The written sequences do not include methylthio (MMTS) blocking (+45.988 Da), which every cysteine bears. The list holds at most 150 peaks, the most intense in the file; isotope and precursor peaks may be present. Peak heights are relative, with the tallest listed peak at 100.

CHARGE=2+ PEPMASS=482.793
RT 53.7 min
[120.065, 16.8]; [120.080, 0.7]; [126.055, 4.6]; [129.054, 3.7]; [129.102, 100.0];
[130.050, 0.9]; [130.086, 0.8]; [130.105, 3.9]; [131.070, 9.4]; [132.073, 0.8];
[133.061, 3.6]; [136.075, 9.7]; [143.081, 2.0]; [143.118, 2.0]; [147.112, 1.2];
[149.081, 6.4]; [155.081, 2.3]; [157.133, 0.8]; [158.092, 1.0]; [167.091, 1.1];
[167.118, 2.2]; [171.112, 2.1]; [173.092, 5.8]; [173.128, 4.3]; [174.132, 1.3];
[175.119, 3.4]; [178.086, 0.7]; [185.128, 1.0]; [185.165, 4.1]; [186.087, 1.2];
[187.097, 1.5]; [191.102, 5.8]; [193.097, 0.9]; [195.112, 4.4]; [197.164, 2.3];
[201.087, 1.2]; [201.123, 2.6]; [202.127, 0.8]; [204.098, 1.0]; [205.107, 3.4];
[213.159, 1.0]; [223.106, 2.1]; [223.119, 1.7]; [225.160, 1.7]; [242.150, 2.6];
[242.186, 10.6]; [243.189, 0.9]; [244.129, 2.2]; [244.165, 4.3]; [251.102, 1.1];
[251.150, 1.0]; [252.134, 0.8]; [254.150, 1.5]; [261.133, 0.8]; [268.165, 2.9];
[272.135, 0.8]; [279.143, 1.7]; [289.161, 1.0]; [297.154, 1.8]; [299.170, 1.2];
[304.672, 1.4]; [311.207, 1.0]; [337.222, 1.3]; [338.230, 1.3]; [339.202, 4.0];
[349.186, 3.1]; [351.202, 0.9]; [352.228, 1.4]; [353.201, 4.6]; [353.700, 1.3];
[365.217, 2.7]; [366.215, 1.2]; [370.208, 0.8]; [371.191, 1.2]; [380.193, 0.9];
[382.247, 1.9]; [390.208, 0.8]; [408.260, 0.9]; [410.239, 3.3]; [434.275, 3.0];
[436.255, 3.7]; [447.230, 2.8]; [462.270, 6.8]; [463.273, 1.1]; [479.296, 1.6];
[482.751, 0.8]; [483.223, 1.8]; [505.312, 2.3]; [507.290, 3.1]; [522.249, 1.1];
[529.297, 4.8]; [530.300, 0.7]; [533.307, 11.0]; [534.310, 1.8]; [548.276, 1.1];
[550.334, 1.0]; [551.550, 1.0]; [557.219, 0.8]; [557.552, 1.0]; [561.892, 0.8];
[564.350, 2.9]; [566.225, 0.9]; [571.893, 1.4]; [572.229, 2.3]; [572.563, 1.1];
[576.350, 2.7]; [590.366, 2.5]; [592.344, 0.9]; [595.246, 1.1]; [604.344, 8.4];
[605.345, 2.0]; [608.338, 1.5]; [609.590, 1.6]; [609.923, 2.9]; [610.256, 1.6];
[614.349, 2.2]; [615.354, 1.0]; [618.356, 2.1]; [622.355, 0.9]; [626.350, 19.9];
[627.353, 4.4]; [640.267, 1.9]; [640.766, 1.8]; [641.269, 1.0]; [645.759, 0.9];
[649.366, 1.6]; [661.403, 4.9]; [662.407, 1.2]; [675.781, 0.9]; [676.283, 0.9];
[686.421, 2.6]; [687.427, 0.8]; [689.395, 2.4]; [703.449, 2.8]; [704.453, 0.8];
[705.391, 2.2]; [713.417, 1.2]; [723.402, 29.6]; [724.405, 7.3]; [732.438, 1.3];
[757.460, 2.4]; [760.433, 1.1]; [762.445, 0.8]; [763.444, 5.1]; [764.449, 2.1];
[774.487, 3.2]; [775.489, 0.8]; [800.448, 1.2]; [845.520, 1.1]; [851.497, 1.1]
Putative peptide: LKPPPGLAAT
Match probability: 99%
Mods: none
Share of listed intensity explained: 36%
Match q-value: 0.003
Species: Marchantia polymorpha
Observed mass: 963.571 Da
Identified fragments: 120.065 (y1), 173.092 (y2-H2O), 191.102 (y2), 225.160 (b2-NH3), 242.150 (internal-GLA), 242.186 (b2), 243.189 (b2 M+1), 244.129 (y3-H2O), 252.134 (internal-PPG), 268.165 (internal-PGL), 339.202 (internal-PGLA), 349.186 (internal-PPPG), 352.228 (b7^2), 365.217 (internal-PPGL), 410.239 (internal-PGLAA), 436.255 (internal-PPGLA), 462.270 (internal-PPPGL), 463.273 (internal-PPPGL M+1), 507.290 (internal-PPGLAA), 529.297 (y6), 530.300 (y6 M+1), 533.307 (internal-PPPGLA), 534.310 (internal-PPPGLA M+1), 590.366 (b6), 608.338 (y7-H2O), 626.350 (y7), 627.353 (y7 M+1), 686.421 (b7-NH3), 687.427 (b7-NH3 M+1), 703.449 (b7), 704.453 (b7 M+1), 705.391 (y8-H2O), 723.402 (y8), 724.405 (y8 M+1), 757.460 (b8-NH3), 774.487 (b8), 775.489 (b8 M+1), 845.520 (b9), 851.497 (y9)

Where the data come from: The sample was taken from Marchantia polymorpha. Digested with trypsin. Note that the data were acquired on Orbitrap Exploris 480 with HCD fragmentation.